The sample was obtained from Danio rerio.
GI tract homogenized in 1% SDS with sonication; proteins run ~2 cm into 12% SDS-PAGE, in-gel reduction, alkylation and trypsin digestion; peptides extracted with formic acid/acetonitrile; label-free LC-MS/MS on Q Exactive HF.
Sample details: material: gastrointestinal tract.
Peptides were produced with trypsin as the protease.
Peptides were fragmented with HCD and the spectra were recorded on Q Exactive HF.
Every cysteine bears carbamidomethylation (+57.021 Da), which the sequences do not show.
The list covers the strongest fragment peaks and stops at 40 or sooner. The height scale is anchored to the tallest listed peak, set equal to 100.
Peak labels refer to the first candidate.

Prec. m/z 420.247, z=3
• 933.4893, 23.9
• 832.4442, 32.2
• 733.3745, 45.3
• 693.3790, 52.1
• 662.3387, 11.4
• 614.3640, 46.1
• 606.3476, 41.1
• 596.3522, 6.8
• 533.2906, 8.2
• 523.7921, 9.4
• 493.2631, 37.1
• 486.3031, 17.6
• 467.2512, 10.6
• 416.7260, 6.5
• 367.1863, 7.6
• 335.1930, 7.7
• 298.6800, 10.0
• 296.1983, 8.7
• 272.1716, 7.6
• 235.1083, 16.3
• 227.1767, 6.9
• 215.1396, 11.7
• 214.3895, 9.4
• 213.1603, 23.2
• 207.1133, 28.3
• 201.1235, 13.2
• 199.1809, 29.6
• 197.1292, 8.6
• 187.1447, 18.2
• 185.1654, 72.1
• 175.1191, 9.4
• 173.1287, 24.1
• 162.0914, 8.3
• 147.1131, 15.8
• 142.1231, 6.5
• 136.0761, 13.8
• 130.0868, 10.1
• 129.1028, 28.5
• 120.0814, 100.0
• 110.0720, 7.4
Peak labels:
y1-H2O	129.1028
y1-NH3	130.0868
y1	147.1131
a2	185.1654
b2	213.1603
y6^2+	367.1863
y7^2+	416.7260
y8^2+	467.2512
y9^2+	523.7921
y4	533.2906
y5	662.3387
y6	733.3745
y7	832.4442
y8	933.4893
Best match: IVLTVAEEKEK
Reliability: near certain
Runners-up: nothing close
Elemental formula: C56H99N13O19 | Intensity explained: 36% | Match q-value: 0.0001 | Protein: Plectin isoform X1 (plecb, A0A8M9PDC8) | Location: 4346-4356 | Species: Danio rerio | Observed mass: 1257.719 Da | Residues whose order the peaks leave open: I1-V2, E8-E10
Probable second peptide in the scan: FSISATSK (2+), giving b2 235.1083, y3 335.1930, y5 493.2631, y6 606.3476, y7 693.3790